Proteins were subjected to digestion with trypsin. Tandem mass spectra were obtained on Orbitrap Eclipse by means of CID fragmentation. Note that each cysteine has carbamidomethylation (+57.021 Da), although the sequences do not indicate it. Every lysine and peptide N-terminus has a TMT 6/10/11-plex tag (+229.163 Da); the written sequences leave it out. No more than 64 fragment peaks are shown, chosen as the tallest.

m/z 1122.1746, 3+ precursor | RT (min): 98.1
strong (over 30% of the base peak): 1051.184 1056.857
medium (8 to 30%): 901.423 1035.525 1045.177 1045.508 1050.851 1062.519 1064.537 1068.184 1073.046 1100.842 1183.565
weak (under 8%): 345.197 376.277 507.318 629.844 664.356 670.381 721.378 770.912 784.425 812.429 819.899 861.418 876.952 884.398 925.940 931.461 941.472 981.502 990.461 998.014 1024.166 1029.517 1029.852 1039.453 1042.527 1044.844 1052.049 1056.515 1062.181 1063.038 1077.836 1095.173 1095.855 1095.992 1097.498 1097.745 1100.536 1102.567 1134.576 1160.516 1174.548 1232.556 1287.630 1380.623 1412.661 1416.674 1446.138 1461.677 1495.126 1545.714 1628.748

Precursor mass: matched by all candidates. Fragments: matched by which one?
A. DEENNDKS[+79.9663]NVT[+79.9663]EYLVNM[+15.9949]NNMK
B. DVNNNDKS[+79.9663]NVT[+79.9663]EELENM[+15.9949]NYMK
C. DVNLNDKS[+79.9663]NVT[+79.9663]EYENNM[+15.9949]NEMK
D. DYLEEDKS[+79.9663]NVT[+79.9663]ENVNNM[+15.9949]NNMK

B, i.e. DVNNNDKS[+79.9663]NVT[+79.9663]EELENM[+15.9949]NYMK. Matched b and y ion counts: 5 for A, 19 for B, 4 for C and 4 for D.

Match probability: 0.99
Ions assigned: 376.277 = y1, 507.318 = y2, 670.381 = y3, 784.425 = y4, 931.461 = y5, 1045.508 = y6, 1174.548 = y7, 1287.630 = y8, 1416.674 = y9, 1545.714 = y10, 1232.556 = y15++, 345.197 = b1, 901.423 = b6, 629.844 = b7++, 819.899 = b10++, 1039.453 = b13++, 1095.992 = b14++, 1160.516 = b15++, 1495.126 = b20++, 981.502 = y6-CH4SO, 1628.748 = y11-H3PO4, 1183.565 = y15-H3PO4++, 1461.677 = y20-H3PO4++, 884.398 = b6-NH3, 664.356 = b8-H3PO4++, 721.378 = b9-H3PO4++, 770.912 = b10-H3PO4++, 861.418 = b11-H3PO4++, 925.940 = b12-H3PO4++, 990.461 = b13-H3PO4++, 1380.623 = b19-H3PO4++, 1446.138 = b20-H3PO4++, 1100.842 = p-CH4SO+++